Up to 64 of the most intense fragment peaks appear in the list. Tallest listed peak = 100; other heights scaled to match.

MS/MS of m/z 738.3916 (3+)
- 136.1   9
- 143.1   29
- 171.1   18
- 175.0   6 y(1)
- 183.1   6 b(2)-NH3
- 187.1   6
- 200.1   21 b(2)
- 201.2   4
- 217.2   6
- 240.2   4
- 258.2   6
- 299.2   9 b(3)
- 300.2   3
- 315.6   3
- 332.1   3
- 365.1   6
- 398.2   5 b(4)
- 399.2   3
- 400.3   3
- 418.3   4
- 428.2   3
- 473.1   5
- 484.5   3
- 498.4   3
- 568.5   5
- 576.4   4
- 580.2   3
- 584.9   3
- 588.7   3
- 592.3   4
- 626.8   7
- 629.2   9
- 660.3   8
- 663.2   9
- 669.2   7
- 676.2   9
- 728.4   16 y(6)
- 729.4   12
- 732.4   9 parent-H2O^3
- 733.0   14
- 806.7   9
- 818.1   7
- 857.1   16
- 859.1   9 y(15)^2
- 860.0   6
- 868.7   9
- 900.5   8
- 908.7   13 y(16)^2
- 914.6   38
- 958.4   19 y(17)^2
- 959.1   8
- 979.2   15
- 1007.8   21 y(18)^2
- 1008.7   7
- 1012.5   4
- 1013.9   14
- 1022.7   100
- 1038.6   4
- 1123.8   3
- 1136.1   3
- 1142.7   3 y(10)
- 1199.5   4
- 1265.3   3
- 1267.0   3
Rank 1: AQVVVTVKDMNDNAPTIEIR [0.90]
PTMs: none
Formula: C94H161N27O32S
Calculated mass: 2212.1522 Da
Precursor mass error: +0.4 ppm
Intensity explained: 23%
Bond coverage: 7 of 19
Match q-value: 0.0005
Protein: Protocadherin 1 (Pcdh1, F7BJK1)
Observed mass: 2212.153 Da
Order taken from the database: A1-Q2, T6-M10, N11-A14, P15-I19

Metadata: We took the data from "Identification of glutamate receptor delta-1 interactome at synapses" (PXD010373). Sample: Mus musculus. The study maps proteins that bind the glutamate receptor delta-1 (GluD1) at developing synapses, to explain how it organises inhibitory synapses. GluD1 was immunoprecipitated from synaptic membrane fractions of postnatal day 15 mouse brains in three independent replicates, each compared with a control pull-down using total rabbit IgG. The sample: strain: Swiss; material: brain synaptic membrane fraction; time: postnatal day 15; extract: immunoprecipitation, on-bead tryptic digest. The digestion used trypsin. The instrument was Orbitrap Fusion Lumos, and the fragmentation method was HCD. The fragment scans are low resolution (about ±0.5 m/z).